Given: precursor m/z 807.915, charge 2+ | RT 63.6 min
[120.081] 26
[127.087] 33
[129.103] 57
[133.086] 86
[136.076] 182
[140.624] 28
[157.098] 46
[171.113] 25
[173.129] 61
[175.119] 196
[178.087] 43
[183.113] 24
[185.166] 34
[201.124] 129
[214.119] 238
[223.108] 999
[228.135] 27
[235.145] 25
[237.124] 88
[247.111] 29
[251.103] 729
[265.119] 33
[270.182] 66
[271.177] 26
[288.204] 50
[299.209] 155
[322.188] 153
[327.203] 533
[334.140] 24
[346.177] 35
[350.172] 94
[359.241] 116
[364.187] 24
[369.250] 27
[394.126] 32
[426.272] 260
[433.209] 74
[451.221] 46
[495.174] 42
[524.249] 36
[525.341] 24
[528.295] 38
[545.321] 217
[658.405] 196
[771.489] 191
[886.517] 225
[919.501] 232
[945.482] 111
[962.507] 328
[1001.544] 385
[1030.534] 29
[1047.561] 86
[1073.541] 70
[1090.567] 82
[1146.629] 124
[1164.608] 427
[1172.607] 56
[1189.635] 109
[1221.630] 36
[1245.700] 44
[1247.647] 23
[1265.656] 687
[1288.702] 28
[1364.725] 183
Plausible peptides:
* SYVTYDDIIWALR [very high]
Modifications: none | Explained intensity: 63% | Protein's organism: Candidatus Nitrospira | Precursor neutral mass: 1613.815 Da | Order not shown by the fragments: S1-Y2
Fragment matches:
imm. Y	136.08
internal VT-CO	173.13
y1	175.12
internal VT-H2O	183.11
internal VT	201.12
a2	223.11
internal TY-CO	237.12
b2	251.10
internal TY	265.12
y2-NH3	271.18
y2	288.20
internal YVT-H2O	346.18
b3	350.17
y3	359.24
internal YVT	364.19
internal YDD	394.13
b4-H2O	433.21
b4	451.22
internal TYDD	495.17
y4-NH3	528.30
y4	545.32
y5	658.41
y6	771.49
y7	886.52
y8	1001.54
y9	1164.61
y10-H2O	1247.65
y10	1265.66
y11	1364.73

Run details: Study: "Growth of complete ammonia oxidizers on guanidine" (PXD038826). The analysed material came from Candidatus Nitrospira inopinata. Digestion of the proteins employed trypsin. Setup: Q Exactive HF, HCD.